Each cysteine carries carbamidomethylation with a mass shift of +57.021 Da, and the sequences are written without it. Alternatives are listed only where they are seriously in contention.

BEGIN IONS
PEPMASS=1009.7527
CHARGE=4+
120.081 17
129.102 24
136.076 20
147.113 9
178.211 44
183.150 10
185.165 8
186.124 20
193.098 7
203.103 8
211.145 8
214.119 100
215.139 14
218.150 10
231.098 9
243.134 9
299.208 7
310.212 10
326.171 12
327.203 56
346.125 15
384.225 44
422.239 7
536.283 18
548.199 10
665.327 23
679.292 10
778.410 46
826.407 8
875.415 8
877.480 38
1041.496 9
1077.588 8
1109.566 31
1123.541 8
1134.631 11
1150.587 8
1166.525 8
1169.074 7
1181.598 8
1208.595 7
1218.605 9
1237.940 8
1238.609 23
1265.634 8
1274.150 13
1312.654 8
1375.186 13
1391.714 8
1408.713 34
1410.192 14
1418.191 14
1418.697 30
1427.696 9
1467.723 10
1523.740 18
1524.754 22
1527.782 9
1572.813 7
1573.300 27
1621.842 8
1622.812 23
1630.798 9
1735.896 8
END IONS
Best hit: (ac)-GILGYTEDPIVSSDIKGN(deam)SHSSIVDGLETMVLENGFAK
Conf.: tentative, 55%
Lower-ranked matches: (ac)-GILGYTEDPIVSSDIKGNSHSSIVDGLETMVLENGFAK via the M+1 peak (tentative, 45%)
Measured neutral mass: 4034.982 Da
Ions assigned for the leading candidate: 778.410 [y7]; 877.480 [y8]; 1408.713 [y13]; 1109.566 [y10]; 1418.697 [y27++]; 1573.300 [y30++]; 129.102 [y1-H2O]; 1622.812 [y15]; 1238.609 [y11]; 665.327 [y6]; 1524.754 [y29++]; 136.076 [Imm-Y]; 186.124 [int. KG]; 1523.740 [y14]; 536.283 [y5]; 120.081 [Imm-F]; 346.125 [int. TED]; 1410.192 [y27-NH3++]; 215.139 [int. LE-CO]; 1274.150 [y24++]; 1375.186 [y26++]; 326.171 [int. DPI]; 183.150 [int. PI-CO]; 310.212 [int. PIV]; 218.150 [y2]; 1218.605 [y34+++]; 147.113 [y1]; 1630.798 [y31++]; 231.098 [int. TE]; 243.134 [int. LE]; 1735.896 [y16]; 203.103 [int. TE-CO]; 1265.634 [y24-NH3++]; 211.145 [int. PI]; 422.239 [y4]; 1208.595 [y23-H2O++]; 299.208 [int. IKG]

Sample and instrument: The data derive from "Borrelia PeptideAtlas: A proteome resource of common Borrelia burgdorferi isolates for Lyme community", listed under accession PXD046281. Material from Borreliella burgdorferi was analysed. The sample: run type: fraction series; strain: B31-5A4; extract: total proteome, high pH reversed-phase fractionation; fraction: fraction 6.